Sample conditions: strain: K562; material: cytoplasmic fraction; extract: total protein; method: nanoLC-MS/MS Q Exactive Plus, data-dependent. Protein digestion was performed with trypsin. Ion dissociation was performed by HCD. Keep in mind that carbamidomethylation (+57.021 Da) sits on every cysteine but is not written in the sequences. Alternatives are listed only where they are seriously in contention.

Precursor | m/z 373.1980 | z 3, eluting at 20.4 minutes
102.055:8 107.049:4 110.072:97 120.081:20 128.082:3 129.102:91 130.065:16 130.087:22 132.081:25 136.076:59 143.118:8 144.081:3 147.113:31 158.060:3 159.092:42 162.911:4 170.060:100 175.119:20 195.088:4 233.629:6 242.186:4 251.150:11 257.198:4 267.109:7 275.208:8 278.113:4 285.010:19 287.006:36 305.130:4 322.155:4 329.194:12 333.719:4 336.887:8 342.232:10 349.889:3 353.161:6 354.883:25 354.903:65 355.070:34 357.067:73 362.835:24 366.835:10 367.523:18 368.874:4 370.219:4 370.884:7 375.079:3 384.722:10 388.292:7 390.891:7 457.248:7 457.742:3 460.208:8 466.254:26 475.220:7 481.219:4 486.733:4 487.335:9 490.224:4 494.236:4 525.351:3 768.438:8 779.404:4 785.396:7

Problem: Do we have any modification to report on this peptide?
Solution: Negative.

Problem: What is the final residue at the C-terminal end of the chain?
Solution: K, that is, lysine.

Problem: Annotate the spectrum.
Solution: 147.113 = y1 +K | 275.208 = y2 +K | 388.292 = y3 +L | 525.351 = y4 +H | 768.438 = y6 +NE | 384.722 = y6++ | 466.254 = y7++ +Y | 129.102 = y1-H2O | 130.087 = y1-NH3 | 257.198 = y2-H2O | 457.248 = y7-H2O++ | 457.742 = y7-NH3++ | 322.155 = a2 | 367.523 = parent-NH3+++ | 494.236 = int(NEHL) | 102.055 = imm E | 110.072 = imm H | 136.076 = imm Y | 159.092 = imm W

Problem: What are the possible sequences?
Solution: WYNEHLKK 0.99

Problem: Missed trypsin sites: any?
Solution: Count: 1. Location: after K7.